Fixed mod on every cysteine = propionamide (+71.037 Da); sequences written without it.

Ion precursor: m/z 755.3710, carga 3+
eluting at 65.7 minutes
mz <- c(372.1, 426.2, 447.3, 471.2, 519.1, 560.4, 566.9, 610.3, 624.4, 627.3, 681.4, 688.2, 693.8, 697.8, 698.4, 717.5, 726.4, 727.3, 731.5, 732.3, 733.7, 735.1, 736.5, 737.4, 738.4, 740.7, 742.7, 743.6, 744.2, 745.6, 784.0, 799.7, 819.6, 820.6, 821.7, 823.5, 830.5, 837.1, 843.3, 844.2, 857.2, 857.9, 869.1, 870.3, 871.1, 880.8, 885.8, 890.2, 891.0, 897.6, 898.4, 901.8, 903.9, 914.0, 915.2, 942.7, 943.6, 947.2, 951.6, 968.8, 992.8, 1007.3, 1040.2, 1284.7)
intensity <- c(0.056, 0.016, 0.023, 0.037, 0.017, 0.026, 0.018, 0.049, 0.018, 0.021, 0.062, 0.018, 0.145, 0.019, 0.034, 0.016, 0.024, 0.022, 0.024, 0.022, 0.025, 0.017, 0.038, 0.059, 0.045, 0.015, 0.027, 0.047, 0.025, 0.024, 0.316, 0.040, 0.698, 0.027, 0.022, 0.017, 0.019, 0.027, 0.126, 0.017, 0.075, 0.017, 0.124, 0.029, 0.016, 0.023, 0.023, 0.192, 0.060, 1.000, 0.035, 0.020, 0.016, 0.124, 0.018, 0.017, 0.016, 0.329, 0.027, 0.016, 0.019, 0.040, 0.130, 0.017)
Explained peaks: 897.6 = y17²⁺ | 819.6 = y15²⁺ | 947.2 = y18²⁺ | 784.0 = y14²⁺ | 693.8 = y19³⁺ | 1040.2 = y19²⁺ | 869.1 = y16²⁺ | 737.4 = b8-H2O | 372.1 = b3 | 471.2 = b4 | 698.4 = b7 | 870.3 = b9 | 731.5 = y7 | 627.3 = b6
Top candidate: ANWVGVAGDFN[+0.9840]SWKPDSLTAK
Confidence: 90%
Mods: deamidation on N11
Monoisotopic mass: 2263.0909 Da
Precursor error: +0.1 ppm
Explained intensity: 64%
Cleavages seen: 8 of 20
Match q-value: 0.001
Order taken from the database: A1-N2, G8-D9, F10-K14, P15-K21

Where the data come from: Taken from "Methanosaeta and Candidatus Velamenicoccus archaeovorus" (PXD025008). Experimental condition: run type: fraction series; organism: Methanosaeta and Candidatus Velamenicoccus archaeovorus (enrichment culture); material: cells; medium: methanogenic medium with limonene as carbon source; extract: 10 000 S pellet (10kS cells); fraction: gel slice 10. Enzyme used for proteolysis: trypsin. Data were collected with CID fragmentation on LTQ Orbitrap Velos. Fragments were measured at unit resolution, so match them within 0.5 m/z.